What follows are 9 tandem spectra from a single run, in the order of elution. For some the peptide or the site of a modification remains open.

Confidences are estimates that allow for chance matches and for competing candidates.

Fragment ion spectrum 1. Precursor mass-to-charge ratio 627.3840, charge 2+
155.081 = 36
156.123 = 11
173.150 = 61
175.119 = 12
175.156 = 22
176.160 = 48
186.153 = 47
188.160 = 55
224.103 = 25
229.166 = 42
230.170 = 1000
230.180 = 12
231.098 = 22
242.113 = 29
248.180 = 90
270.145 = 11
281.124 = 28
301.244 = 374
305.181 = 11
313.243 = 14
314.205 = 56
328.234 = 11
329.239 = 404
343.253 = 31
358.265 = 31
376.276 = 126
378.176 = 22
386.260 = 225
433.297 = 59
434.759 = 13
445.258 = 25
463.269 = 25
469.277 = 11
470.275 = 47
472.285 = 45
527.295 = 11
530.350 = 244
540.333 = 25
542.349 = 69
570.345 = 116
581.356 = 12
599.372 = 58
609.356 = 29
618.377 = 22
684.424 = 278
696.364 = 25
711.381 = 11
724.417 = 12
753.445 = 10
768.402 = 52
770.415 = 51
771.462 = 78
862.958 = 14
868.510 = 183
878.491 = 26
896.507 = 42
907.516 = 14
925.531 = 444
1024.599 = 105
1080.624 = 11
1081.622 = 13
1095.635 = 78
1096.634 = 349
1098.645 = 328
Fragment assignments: 155.081 [internal-GP]; 224.103 [internal-GPS-H2O]; 230.170 [whole tag]; 242.113 [internal-GPS]; 301.244 [a1]; 314.205 [y4++]; 329.239 [b1]; 358.265 [a2]; 376.276 [y1]; 386.260 [b2]; 433.297 [y2]; 434.759 [y7++]; 463.269 [y8++]; 530.350 [y3]; 542.349 [a4]; 570.345 [b4]; 609.356 [b5-H2O]; 618.377 [precursor-H2O++]; 684.424 [y5]; 724.417 [b6]; 753.445 [y6-H2O]; 771.462 [y6]; 868.510 [y7]; 878.491 [b8]; 907.516 [y8-H2O]; 925.531 [y8]
Putative peptide: [+229.1629]-VGPSGPPGK[+229.1629], probability 99%
Chemical formula: C51[13C]8H98N12[15N]2O15 | Theoretical neutral mass: 1252.7545 Da | Termini: one end was not made by the enzyme

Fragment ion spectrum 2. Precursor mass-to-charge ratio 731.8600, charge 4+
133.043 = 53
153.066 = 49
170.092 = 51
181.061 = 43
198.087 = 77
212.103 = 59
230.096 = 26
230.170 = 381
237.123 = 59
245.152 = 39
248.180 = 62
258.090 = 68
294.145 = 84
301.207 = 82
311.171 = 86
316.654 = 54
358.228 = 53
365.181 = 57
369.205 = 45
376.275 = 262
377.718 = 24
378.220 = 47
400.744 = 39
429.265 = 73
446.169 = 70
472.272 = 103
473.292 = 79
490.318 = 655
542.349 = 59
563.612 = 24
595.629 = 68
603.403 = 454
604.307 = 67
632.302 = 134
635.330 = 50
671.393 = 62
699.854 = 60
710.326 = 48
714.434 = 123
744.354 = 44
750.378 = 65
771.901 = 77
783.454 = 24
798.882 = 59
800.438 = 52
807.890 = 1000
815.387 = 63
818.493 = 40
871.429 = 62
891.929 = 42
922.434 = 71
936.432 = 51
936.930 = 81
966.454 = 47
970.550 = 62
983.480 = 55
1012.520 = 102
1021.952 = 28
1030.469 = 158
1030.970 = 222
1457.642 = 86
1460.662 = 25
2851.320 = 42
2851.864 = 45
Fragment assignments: 133.043 [Imm-C(cam)]; 230.096 [internal-C[+57.0215]P-CO]; 230.170 [whole tag]; 258.090 [internal-C[+57.0215]P]; 301.207 [b1]; 358.228 [b2]; 376.275 [y1]; 400.744 [y5-H2O++]; 472.272 [b3]; 473.292 [y2-NH3]; 490.318 [y2]; 603.403 [y3]; 604.307 [a4]; 632.302 [b4]; 635.330 [b10++]; 699.854 [b11++]; 714.434 [y4-NH3]; 750.378 [b12++]; 798.882 [b13-H2O++]; 807.890 [b13++]; 818.493 [y5]; 871.429 [b7]; 936.432 [b15++]; 936.930 [b15++ M+1]
Putative peptide: [+229.1629]-AGNC[+57.0215]PAALERETDPC[+57.0215]SM[+15.9949]SQLNK[+229.1629] via the M+1 peak, probability 95%
Chemical formula: C113[13C]8H201N33[15N]2O42S3 | Theoretical neutral mass: 2922.4040 Da

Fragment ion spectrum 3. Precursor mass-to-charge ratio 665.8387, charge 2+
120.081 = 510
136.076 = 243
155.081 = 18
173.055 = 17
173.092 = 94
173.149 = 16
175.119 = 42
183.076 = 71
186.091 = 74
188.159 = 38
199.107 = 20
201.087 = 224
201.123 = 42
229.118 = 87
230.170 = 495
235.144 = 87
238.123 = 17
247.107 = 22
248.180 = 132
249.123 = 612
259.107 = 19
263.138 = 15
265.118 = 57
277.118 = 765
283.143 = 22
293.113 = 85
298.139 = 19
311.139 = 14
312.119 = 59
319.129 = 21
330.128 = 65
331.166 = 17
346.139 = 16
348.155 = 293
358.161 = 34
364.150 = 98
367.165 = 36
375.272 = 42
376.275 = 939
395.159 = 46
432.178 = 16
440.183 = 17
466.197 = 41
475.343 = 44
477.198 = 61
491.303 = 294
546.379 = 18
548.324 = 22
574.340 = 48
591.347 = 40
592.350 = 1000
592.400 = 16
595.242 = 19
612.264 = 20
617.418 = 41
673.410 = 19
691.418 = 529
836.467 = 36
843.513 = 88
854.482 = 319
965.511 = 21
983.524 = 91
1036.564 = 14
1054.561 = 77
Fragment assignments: 120.081 [Imm-F]; 136.076 [Imm-Y]; 173.092 [internal-EA-CO]; 183.076 [internal-EA-H2O]; 201.087 [internal-EA]; 201.123 [internal-VT]; 230.170 [whole tag]; 235.144 [internal-YV-CO]; 249.123 [a2]; 259.107 [b2-H2O]; 263.138 [internal-YV]; 265.118 [internal-EY-CO]; 277.118 [b2]; 293.113 [internal-EY]; 312.119 [internal-EAE-H2O]; 330.128 [internal-EAE]; 346.139 [internal-AEY-H2O]; 348.155 [b3]; 364.150 [internal-AEY]; 376.275 [y1]; 477.198 [b4]; 491.303 [y2]; 574.340 [y3-H2O]; 592.350 [y3]; 673.410 [y4-H2O]; 691.418 [y4]; 836.467 [y5-H2O]; 854.482 [y5]; 965.511 [y6-H2O]; 983.524 [y6]; 1054.561 [y7]
Putative peptide: FEAEYVTDK[+229.1629], probability 99%
Chemical formula: C58[13C]4H92N11[15N]O20 | Theoretical neutral mass: 1329.6655 Da

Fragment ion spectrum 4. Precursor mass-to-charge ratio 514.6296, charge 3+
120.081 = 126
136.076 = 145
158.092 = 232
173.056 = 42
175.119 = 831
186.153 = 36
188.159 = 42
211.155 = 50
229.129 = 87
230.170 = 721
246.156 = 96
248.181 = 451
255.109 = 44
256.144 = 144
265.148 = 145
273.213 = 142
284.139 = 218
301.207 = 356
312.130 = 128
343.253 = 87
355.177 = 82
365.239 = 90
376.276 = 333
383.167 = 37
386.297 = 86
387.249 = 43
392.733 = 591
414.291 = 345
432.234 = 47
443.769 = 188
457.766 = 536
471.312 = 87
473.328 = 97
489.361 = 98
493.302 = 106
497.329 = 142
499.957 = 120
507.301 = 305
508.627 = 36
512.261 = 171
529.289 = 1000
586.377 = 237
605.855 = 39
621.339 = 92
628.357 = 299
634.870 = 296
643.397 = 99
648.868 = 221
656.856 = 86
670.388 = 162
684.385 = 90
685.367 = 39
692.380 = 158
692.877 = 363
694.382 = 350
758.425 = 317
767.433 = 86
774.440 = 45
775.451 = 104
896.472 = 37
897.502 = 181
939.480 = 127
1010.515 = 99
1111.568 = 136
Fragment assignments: 158.092 [y1-NH3]; 173.056 [internal-GD]; 175.119 [y1]; 229.129 [y2-NH3]; 230.170 [whole tag]; 246.156 [y2]; 256.144 [internal-PW-CO]; 265.148 [y4++]; 273.213 [a1]; 284.139 [internal-PW]; 301.207 [b1]; 355.177 [internal-PWA]; 386.297 [a2]; 392.733 [y6++]; 414.291 [b2]; 432.234 [y3]; 457.766 [b7++]; 497.329 [b3-H2O]; 507.301 [b8++]; 508.627 [precursor-H2O+++]; 512.261 [y4-NH3]; 529.289 [y4]; 586.377 [b4]; 621.339 [y11++]; 628.357 [y5]; 643.397 [b5]; 648.868 [b10++]; 684.385 [b11++]; 758.425 [b6]; 767.433 [y6-NH3]; 897.502 [b7-NH3]; 939.480 [y8-NH3]; 1010.515 [y9-NH3]; 1111.568 [y10-NH3]
Putative peptide: [+229.1629]-ALTAGDRVPWAR, probability 99%
Chemical formula: C66[13C]4H113N20[15N]O18 | Theoretical neutral mass: 1540.8677 Da | Termini: one end was not made by the enzyme

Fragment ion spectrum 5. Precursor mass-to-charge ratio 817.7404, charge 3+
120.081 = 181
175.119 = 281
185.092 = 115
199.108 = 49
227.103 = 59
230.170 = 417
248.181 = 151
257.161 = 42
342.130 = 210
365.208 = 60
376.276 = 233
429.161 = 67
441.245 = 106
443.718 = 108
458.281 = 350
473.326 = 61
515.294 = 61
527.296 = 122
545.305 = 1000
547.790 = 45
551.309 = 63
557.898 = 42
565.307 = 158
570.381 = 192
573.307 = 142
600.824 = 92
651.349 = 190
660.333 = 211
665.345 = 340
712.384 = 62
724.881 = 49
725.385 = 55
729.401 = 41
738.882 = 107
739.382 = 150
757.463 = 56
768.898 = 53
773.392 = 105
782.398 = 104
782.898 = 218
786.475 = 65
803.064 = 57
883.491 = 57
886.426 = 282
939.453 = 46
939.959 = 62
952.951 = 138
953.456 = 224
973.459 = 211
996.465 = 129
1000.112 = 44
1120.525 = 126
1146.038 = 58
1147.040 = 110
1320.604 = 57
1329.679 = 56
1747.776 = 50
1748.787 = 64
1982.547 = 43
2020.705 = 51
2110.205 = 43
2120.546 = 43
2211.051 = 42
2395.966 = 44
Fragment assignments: 120.081 [Imm-F]; 175.119 [y1]; 185.092 [internal-SP]; 199.108 [internal-PE-CO]; 227.103 [internal-PE]; 230.170 [whole tag]; 257.161 [y2-NH3]; 342.130 [internal-PED]; 365.208 [b4++]; 429.161 [internal-SPED]; 441.245 [y4-NH3]; 443.718 [y8++]; 458.281 [b2]; 527.296 [y5-H2O]; 545.305 [y5]; 565.307 [b8++]; 573.307 [b3]; 600.824 [b9++]; 660.333 [y6]; 665.345 [b10++]; 712.384 [b4-NH3]; 738.882 [b11++]; 739.382 [b11++ M+1]; 773.392 [b12-H2O++]; 782.398 [b12++]; 782.898 [b12++ M+1]; 886.426 [y8]; 952.951 [b15++]; 953.456 [b15++ M+1]; 973.459 [y9]; 996.465 [b16++]; 1120.525 [y10]; 1320.604 [y12]; 1329.679 [b10]
Putative peptide: [+229.1629]-LDDRVATEAEFSPEDSPSVR via the M+2 peak, probability 99%
Chemical formula: C101[13C]4H166N27[15N]O39 | Theoretical neutral mass: 2448.1972 Da

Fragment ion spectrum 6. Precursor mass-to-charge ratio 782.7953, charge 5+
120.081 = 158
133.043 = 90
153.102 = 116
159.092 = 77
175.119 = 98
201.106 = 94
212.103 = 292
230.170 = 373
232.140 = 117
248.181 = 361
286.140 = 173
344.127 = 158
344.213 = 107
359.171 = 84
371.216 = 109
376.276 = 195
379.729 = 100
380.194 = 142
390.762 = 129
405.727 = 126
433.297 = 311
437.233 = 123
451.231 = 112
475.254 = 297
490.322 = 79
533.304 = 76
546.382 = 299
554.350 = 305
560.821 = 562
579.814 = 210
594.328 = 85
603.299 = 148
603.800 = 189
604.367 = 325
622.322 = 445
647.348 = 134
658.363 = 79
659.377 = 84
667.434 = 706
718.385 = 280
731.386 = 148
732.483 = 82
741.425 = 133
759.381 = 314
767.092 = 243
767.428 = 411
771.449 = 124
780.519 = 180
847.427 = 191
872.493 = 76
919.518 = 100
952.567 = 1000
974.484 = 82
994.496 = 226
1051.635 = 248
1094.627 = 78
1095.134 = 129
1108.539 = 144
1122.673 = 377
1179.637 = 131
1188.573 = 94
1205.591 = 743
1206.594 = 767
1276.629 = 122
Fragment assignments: 120.081 [Imm-F]; 133.043 [Imm-C(cam)]; 230.170 [whole tag]; 344.213 [b1]; 376.276 [y1]; 380.194 [b4++]; 475.254 [b2]; 560.821 [y7++]; 594.328 [a3]; 622.322 [b3]; 731.386 [a4]; 759.381 [b4]; 767.092 [y17+++]; 767.428 [y17+++ M+1]; 1188.573 [y27+++]
Putative peptide: [+229.1629]-NMFHPMDFEDDPLVLNEIREDLRVEC[+57.0215]SK[+229.1629] via the M+3 peak, probability 75%; or other, probability 25%

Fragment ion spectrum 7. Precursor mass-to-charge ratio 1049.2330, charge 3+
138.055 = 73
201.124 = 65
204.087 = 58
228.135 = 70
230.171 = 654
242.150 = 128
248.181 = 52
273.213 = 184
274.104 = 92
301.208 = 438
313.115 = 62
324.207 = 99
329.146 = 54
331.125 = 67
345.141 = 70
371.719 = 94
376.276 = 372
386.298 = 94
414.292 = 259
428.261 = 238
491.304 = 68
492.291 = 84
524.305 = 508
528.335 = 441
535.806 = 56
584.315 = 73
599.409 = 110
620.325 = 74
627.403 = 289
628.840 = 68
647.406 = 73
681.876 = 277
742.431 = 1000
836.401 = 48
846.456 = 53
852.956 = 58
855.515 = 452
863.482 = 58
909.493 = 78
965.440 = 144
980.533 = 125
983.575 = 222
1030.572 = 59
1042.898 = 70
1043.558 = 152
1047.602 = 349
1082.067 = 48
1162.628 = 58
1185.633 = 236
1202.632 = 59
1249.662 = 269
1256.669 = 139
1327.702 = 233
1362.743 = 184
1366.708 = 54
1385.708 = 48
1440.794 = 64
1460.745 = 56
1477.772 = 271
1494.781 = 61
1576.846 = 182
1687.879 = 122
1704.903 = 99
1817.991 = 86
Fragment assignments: 201.124 [internal-IS]; 228.135 [internal-IN]; 230.171 [whole tag]; 242.150 [internal-LQ]; 273.213 [a1]; 274.104 [internal-SDA]; 301.208 [b1]; 313.115 [internal-QSD-H2O]; 324.207 [y3++]; 329.146 [internal-NVD]; 331.125 [internal-QSD]; 345.141 [internal-SDAA]; 376.276 [y1]; 386.298 [a2]; 414.292 [b2]; 491.304 [y2]; 524.305 [y7++]; 528.335 [b3]; 599.409 [a4]; 627.403 [b4]; 647.406 [y3]; 681.876 [y10++]; 742.431 [b5]; 846.456 [y5-NH3]; 852.956 [y13++]; 855.515 [b6]; 863.482 [y5]; 909.493 [y14++]; 980.533 [y16++]; 983.575 [b7]; 1030.572 [y7-NH3]; 1042.898 [precursor-H2O+++]; 1047.602 [y7]; 1162.628 [y8]; 1185.633 [b9]; 1249.662 [y9]; 1256.669 [b10]; 1327.702 [b11]; 1362.743 [y10]; 1440.794 [b12]; 1460.745 [y11-NH3]; 1477.772 [y11]; 1576.846 [y12]; 1687.879 [y13-NH3]; 1704.903 [y13]; 1817.991 [y14]
Putative peptide: [+229.1629]-AINVDLQSDAALQVDISDALSERDK[+229.1629] via the M+1 peak, probability 99%
Chemical formula: C128[13C]8H228N34[15N]2O48 | Theoretical neutral mass: 3143.6716 Da

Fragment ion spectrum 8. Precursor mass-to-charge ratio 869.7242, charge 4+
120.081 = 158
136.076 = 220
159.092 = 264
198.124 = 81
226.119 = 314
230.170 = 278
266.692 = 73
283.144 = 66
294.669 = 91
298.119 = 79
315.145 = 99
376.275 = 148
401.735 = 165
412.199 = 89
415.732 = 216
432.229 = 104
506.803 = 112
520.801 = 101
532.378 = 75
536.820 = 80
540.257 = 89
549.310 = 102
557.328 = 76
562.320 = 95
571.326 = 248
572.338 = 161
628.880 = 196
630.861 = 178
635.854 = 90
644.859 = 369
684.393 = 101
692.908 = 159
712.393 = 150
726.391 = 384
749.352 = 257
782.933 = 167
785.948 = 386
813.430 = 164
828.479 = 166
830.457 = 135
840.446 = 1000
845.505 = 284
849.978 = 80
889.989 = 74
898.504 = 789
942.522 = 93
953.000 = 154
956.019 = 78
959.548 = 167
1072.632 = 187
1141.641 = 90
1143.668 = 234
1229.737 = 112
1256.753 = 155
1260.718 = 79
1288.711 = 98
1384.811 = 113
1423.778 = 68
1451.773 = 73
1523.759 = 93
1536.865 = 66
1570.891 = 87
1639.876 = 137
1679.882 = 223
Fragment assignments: 120.081 [Imm-F]; 136.076 [Imm-Y]; 159.092 [Imm-W]; 198.124 [internal-PQ-CO]; 226.119 [internal-PQ]; 230.170 [whole tag]; 266.692 [y2++]; 294.669 [b3++]; 315.145 [internal-QW]; 376.275 [y1]; 412.199 [internal-PQW]; 415.732 [b5++]; 432.229 [b2]; 520.801 [b7++]; 532.378 [y2]; 536.820 [y7++]; 540.257 [internal-PQWQ]; 562.320 [b8-H2O++]; 571.326 [b8++]; 572.338 [y8++]; 628.880 [y9++]; 635.854 [b9-H2O++]; 644.859 [b9++]; 684.393 [b4-NH3]; 692.908 [y10++]; 726.391 [b10++]; 782.933 [b11++]; 785.948 [y11++]; 813.430 [b5-NH3]; 828.479 [y5-NH3]; 830.457 [b5]; 840.446 [b12++]; 845.505 [y5]; 849.978 [y12++]; 889.989 [y13-NH3++]; 898.504 [y13++]; 942.522 [y6-NH3]; 953.000 [b14++]; 956.019 [y14++]; 959.548 [y6]; 1072.632 [y7]; 1141.641 [b8]; 1143.668 [y8]; 1256.753 [y9]; 1260.718 [a9]; 1288.711 [b9]; 1384.811 [y10]; 1423.778 [a10]; 1451.773 [b10]; 1570.891 [y11]; 1679.882 [b12]
Putative peptide: [+229.1629]-SDRIEPLTFYLDPQWQLALNPSERK[+229.1629] via the M+1 peak, probability 99%
Chemical formula: C153[13C]8H250N38[15N]2O45 | Theoretical neutral mass: 3473.8713 Da

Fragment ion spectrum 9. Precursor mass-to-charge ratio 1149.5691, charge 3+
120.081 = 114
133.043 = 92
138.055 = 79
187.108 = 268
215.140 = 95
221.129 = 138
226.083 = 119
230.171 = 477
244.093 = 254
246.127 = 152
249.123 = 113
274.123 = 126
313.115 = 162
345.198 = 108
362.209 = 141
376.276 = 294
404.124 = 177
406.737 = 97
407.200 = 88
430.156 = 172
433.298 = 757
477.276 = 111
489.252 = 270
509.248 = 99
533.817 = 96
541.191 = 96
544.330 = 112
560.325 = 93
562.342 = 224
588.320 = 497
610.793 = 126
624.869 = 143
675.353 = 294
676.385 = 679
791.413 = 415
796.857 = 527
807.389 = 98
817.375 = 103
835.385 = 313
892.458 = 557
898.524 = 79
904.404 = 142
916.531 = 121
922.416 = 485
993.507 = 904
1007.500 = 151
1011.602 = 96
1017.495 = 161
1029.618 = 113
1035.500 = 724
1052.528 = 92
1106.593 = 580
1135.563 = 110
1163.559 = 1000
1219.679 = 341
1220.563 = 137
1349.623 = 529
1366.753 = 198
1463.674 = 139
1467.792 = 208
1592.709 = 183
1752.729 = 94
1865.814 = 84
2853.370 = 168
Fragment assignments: 120.081 [Imm-F]; 133.043 [Imm-C(cam)]; 187.108 [internal-SV]; 215.140 [internal-IT]; 221.129 [internal-TF-CO]; 226.083 [internal-EN-H2O]; 230.171 [whole tag]; 244.093 [internal-EN]; 246.127 [internal-C[+57.0215]L-CO]; 249.123 [internal-TF]; 274.123 [internal-C[+57.0215]L]; 345.198 [b1]; 362.209 [internal-ITF]; 376.276 [y1]; 404.124 [internal-NEC[+57.0215]]; 430.156 [internal-GENE]; 433.298 [y2]; 489.252 [b3]; 544.330 [y3-H2O]; 560.325 [a4]; 562.342 [y3]; 588.320 [b4]; 675.353 [b5]; 676.385 [y4]; 791.413 [y5]; 807.389 [a6]; 817.375 [b6-H2O]; 835.385 [b6]; 892.458 [y6]; 904.404 [b7-H2O]; 922.416 [b7]; 993.507 [y7]; 1007.500 [a8]; 1017.495 [b8-H2O]; 1035.500 [b8]; 1106.593 [y8]; 1135.563 [a9]; 1163.559 [b9]; 1219.679 [y9]; 1349.623 [b11]; 1366.753 [y10]; 1463.674 [b12]; 1467.792 [y11]; 1592.709 [b13]; 1752.729 [b14]; 1865.814 [b15]
Putative peptide: [+229.1629]-DGSVSC[+57.0215]SLQGENEC[+57.0215]LITFLITTDNEGK[+229.1629] via the M+1 peak, probability 99%
Chemical formula: C139[13C]8H239N35[15N]2O53S2 | Theoretical neutral mass: 3444.6794 Da

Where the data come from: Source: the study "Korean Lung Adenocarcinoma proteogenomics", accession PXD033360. The sample was prepared from Homo sapiens. The sample: material: lung tissue; clinical group: never-smoker lung adenocarcinoma without EGFR or ALK alteration; extract: tryptic peptides, high-pH reversed-phase fraction, global proteome; fraction: 7. The digestion used trypsin. Spectra were acquired by HCD fragmentation; the instrument was Q Exactive.